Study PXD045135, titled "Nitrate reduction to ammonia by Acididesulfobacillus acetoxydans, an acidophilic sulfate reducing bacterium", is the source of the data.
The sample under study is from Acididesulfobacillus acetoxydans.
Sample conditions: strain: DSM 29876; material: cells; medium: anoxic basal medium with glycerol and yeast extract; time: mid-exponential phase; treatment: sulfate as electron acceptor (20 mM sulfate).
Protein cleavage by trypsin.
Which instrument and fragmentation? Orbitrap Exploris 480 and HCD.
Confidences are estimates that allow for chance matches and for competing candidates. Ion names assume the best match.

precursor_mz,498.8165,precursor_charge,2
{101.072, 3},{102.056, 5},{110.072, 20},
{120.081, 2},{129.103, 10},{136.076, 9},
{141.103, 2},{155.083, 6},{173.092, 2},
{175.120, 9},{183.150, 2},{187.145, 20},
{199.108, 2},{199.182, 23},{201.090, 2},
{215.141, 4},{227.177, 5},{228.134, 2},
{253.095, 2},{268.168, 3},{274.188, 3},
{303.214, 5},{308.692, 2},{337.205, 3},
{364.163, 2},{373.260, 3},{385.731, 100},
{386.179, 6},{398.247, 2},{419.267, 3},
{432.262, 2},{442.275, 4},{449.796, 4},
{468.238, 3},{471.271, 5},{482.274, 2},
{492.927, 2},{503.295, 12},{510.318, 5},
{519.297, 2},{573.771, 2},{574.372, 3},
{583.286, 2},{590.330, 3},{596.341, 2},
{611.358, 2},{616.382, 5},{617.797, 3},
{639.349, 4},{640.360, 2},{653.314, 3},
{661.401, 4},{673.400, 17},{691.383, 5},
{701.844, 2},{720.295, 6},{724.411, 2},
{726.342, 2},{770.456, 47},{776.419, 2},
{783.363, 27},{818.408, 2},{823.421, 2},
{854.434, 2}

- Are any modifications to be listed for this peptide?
  No, there is none to report.

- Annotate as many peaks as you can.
  102.056 -> E immonium | 155.083 -> internal PG | 173.092 -> internal AE-CO | 175.120 -> y1 | 199.182 -> a2 | 201.090 -> internal AE | 227.177 -> b2 | 268.168 -> internal LPG | 303.214 -> y2 | 308.692 -> y5++ | 337.205 -> y6++ | 385.731 -> y7++ | 432.262 -> y3 | 442.275 -> y8++ | 503.295 -> y4 | 596.341 -> internal PGIAEK | 616.382 -> y5 | 673.400 -> y6 | 770.456 -> y7

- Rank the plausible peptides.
  LLPGIAEKR
Certainty: confident

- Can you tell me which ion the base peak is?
  The ion observed at m/z 385.731 is y7++. It represents the last 7 residues (PGIAEKR), charge 2+.

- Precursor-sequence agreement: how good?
  The error is +5.7 ppm relative to the theoretical m/z of 498.8137.

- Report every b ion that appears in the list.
  b2.